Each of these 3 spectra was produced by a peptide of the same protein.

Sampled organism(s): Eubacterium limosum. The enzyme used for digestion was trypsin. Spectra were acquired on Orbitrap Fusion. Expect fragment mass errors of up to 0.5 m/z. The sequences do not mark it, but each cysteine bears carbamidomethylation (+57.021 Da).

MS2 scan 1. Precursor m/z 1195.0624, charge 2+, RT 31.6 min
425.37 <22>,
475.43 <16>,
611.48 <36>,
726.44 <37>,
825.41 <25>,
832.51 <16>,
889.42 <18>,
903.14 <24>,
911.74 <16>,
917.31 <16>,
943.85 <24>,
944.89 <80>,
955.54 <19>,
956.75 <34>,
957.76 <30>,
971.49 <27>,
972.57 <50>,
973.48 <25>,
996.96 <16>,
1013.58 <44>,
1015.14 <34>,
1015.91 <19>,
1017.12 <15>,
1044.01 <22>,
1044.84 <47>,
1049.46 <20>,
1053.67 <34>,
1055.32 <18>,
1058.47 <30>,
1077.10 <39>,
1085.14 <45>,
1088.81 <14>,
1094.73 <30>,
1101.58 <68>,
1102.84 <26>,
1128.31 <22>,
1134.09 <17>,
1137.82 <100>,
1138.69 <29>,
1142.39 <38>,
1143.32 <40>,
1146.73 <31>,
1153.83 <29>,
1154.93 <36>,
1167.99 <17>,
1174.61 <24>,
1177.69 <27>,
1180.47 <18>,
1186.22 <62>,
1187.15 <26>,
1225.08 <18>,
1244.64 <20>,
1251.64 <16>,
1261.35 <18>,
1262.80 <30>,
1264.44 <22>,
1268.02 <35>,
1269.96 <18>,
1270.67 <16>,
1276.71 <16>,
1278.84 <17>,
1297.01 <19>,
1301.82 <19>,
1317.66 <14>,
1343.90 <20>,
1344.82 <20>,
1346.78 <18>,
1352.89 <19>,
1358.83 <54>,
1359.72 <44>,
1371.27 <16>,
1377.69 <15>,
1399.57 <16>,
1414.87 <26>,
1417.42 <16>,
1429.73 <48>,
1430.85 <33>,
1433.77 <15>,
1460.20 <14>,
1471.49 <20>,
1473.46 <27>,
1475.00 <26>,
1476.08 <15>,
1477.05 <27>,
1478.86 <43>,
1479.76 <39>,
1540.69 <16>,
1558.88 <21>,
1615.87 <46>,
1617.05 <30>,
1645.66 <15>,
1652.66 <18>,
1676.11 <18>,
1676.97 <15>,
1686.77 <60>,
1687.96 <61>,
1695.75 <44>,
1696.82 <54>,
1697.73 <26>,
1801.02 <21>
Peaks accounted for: y3+ +HIR at 425.37 | y5+ +AD at 611.48 | y6+ +D at 726.44 | y7+ +V at 825.41 | y8+ +F at 972.57 | y9+ +E at 1101.58 | y11+ +TV at 1301.82 | y12+ +G at 1358.83 | y13+ +A at 1429.73 | y14+ +E at 1558.88 | y15+ +G at 1615.87 | y16+ +A at 1686.77 | y22++ at 1137.82 | y8-NH3+ at 955.54 | b14-H2O+ at 1270.67 | precursor-H2O++ at 1186.22 | y8+ 13C at 973.48 | y12+ 13C at 1359.72 | y13+ 13C at 1430.85 | y15+ 13C at 1617.05 | y16+ 13C at 1687.96
Call: DSGVCAIAGEAGTVEFVDADHIR
Conf.: 0.99

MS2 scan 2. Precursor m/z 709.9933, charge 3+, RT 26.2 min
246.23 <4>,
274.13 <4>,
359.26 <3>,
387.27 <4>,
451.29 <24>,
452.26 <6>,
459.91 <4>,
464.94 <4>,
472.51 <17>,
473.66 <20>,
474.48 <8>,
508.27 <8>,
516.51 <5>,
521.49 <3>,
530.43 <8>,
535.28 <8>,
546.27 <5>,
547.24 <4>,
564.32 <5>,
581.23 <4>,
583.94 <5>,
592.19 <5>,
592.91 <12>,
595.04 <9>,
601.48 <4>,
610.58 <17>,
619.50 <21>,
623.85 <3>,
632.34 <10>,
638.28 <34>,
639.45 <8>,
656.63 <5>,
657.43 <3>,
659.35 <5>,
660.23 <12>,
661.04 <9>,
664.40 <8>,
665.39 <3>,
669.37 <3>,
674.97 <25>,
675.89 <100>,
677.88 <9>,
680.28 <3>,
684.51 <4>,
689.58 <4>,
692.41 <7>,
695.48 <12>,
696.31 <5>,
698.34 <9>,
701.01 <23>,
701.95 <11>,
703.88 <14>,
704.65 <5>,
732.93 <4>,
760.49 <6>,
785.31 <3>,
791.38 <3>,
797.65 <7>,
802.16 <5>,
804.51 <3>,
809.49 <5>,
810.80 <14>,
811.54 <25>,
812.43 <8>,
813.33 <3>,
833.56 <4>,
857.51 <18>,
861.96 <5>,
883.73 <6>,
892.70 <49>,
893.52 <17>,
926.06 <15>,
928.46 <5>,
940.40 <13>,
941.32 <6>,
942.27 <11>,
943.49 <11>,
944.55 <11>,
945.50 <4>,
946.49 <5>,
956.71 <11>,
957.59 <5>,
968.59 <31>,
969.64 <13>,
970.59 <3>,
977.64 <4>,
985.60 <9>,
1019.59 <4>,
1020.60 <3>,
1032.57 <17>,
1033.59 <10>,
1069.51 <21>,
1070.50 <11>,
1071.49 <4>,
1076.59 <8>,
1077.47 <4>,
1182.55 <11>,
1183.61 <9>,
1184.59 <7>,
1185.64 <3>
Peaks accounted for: y2+ +AR at 246.23 | y5+ +ECE at 664.40 | y6+ +F at 811.54 | y7+ +E at 940.40 | y8+ +E at 1069.51 | y9+ +I at 1182.55 | y10++ +H at 660.23 | y12++ +SI at 760.49 | y13++ +T at 810.80 | y14++ +Y at 892.70 | y15++ +K at 956.71 | y15+++ at 638.28 | b4+ at 508.27 | b7+ +TSI at 809.49 | b8+ +H at 946.49 | b8++ at 473.66 | b9++ +I at 530.43 | b10++ +E at 595.04 | b12++ +EF at 732.93 | b15++ +ECE at 942.27 | b16++ +A at 977.64 | b16-H2O++ at 968.59 | y5+ 13C at 665.39 | y6+ 13C at 812.43 | y7+ 13C at 941.32 | y8+ 13C at 1070.50 | y9+ 13C at 1183.61
Call: TDKYTSIHIEEFECEAR
Conf.: 0.99

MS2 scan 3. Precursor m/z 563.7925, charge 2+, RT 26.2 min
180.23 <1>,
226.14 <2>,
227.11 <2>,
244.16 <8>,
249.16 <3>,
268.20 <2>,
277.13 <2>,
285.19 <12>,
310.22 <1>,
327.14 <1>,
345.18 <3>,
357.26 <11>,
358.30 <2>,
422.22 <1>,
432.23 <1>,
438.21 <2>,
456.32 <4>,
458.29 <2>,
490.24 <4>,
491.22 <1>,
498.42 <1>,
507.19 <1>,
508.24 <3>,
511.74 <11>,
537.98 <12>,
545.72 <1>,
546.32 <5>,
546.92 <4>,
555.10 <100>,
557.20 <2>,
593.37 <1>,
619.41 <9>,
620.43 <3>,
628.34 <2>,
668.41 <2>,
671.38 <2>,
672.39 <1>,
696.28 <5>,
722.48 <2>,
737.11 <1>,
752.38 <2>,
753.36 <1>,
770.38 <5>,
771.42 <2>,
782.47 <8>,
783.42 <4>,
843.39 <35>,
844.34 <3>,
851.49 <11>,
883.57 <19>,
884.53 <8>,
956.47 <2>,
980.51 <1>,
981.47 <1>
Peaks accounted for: y3+ +PLK at 357.26 | y4+ +V at 456.32 | y5+ +Y at 619.41 | y6+ +Y at 782.47 | y7+ +T at 883.57 | b2+ +DQ at 244.16 | b3+ +T at 345.18 | b4+ +Y at 508.24 | b5+ +Y at 671.38 | b6+ +V at 770.38 | b8+ +PL at 980.51 | b2-H2O+ at 226.14 | b4-H2O+ at 490.24 | b6-H2O+ at 752.38 | precursor-H2O++ at 555.10 | y3+ 13C at 358.30 | y5+ 13C at 620.43 | b5+ 13C at 672.39 | b6+ 13C at 771.42 | y6+ 13C at 783.42 | y7+ 13C at 884.53
Call: DQTYYVPLK
Conf.: 0.99

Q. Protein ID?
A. DNA-directed RNA polymerase subunit beta (rpoB, A0AAC9W5P9).

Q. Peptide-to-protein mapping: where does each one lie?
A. DQTYYVPLK (84-92), DSGVCAIAGEAGTVEFVDADHIR (697-719), TDKYTSIHIEEFECEAR (805-821).

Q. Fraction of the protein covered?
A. A total of 49 of 1227 residues (4%).